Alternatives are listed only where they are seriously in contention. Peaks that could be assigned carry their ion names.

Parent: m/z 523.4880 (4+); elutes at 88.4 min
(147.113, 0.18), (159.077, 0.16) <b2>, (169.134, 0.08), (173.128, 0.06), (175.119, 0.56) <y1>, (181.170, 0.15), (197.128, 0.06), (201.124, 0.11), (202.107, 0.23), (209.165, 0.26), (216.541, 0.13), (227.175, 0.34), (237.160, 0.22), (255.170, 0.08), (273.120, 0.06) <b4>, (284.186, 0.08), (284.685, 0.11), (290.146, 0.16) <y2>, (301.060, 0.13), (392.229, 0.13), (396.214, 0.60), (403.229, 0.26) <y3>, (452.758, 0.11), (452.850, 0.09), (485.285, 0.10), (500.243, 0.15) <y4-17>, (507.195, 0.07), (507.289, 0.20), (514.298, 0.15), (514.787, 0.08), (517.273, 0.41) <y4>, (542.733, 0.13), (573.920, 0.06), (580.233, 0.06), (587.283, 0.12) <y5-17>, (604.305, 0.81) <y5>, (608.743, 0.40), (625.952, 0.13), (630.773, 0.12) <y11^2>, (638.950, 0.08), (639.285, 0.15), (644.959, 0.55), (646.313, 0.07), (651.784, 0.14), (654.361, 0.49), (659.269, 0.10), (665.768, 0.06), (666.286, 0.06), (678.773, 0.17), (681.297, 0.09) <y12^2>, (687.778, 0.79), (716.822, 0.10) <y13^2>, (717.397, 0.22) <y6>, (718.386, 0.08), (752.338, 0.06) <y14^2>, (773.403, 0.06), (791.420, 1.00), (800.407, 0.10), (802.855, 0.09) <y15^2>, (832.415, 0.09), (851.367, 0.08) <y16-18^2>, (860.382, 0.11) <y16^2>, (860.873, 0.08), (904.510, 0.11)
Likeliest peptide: GTGGVDTAATGSVFDISNLDR with a calcium ion in place of two protons (+37.947 Da) (unlocalised)
Probability: 90%
Alternative assignments: none found
Source protein: Creatine kinase U-type, mitochondrial (Ckmt1, P30275)
Protein positions: 355-375
Organism: Mus musculus
Neutral mass: 2089.923 Da

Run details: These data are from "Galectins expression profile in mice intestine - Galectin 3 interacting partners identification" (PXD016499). Sample origin: Mus musculus. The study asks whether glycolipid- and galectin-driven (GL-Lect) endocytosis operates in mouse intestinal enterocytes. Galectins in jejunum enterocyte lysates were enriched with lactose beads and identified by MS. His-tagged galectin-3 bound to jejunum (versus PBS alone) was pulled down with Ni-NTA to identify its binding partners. Sample conditions: strain: C57BL/6; material: jejunum enterocytes. enzyme=trypsin. Fragmentation type: HCD.